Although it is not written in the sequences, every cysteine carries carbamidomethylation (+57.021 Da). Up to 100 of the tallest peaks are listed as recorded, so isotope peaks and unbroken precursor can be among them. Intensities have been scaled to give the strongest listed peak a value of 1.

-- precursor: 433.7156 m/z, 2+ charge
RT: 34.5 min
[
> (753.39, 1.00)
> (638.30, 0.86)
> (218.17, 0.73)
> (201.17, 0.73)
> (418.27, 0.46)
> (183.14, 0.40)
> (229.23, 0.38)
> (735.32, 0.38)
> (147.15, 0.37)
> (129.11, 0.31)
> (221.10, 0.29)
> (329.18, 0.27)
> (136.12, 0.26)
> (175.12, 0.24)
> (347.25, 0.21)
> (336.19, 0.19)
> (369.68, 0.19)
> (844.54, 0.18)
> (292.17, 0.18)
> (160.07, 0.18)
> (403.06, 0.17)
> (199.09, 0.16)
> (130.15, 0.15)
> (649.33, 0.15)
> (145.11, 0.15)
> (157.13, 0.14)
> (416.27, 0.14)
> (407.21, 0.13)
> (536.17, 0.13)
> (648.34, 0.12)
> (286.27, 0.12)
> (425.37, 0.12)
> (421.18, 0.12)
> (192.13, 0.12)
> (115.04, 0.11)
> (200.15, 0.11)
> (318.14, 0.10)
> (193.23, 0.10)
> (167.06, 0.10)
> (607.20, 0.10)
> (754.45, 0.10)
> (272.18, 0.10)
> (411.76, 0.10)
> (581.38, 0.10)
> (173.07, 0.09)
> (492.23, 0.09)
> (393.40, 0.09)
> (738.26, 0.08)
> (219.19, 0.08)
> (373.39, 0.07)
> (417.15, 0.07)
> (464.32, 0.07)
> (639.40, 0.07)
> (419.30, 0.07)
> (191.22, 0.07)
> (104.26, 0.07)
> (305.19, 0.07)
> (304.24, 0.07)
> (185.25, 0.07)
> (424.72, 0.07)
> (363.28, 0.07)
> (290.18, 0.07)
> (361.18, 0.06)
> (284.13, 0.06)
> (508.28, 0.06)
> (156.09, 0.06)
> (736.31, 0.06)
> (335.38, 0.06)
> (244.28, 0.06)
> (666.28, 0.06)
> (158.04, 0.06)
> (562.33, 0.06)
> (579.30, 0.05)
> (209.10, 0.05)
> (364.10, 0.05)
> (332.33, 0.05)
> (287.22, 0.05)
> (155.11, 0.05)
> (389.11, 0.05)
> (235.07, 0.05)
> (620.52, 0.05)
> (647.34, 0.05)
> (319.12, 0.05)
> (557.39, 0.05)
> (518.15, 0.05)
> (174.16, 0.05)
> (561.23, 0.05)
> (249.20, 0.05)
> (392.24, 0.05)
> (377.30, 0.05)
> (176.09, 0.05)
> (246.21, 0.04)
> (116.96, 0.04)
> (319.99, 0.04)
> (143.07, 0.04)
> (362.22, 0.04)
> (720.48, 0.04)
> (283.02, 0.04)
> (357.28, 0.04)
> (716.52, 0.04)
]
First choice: LDGYAEAK
Assignment confidence: almost certain
Other candidates: -
Modified residues: none | Formula: C38H59N9O14 | Calculated mass: 865.4181 Da | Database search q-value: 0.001 | Observed mass: 865.417 Da
Fragment annotation: y7+ = 753.39, y6+ = 638.30, y2+ = 218.17, a2+ = 201.17, y4+ = 418.27, b2+ = 229.23, y1+ = 147.15, y1-H2O+ = 129.11, y3-H2O+ = 329.18, Y immonium = 136.12, y3+ = 347.25, b6+ = 649.33, b3+ = 286.27, y7+ isotope = 754.45, y5+ = 581.38, y6+ isotope = 639.40, y4+ isotope = 419.30, b7+ = 720.48

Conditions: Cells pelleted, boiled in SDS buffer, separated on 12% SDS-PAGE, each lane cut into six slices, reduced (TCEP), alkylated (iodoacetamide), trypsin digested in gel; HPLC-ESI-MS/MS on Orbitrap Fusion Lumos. The sample: organism: Salmonella enterica serovar Typhimurium; material: cells; medium: M9CA medium with glucose. The proteins had been digested by trypsin. Acquired on Orbitrap Fusion Lumos. MS2 resolution: low (0.5 m/z tolerance).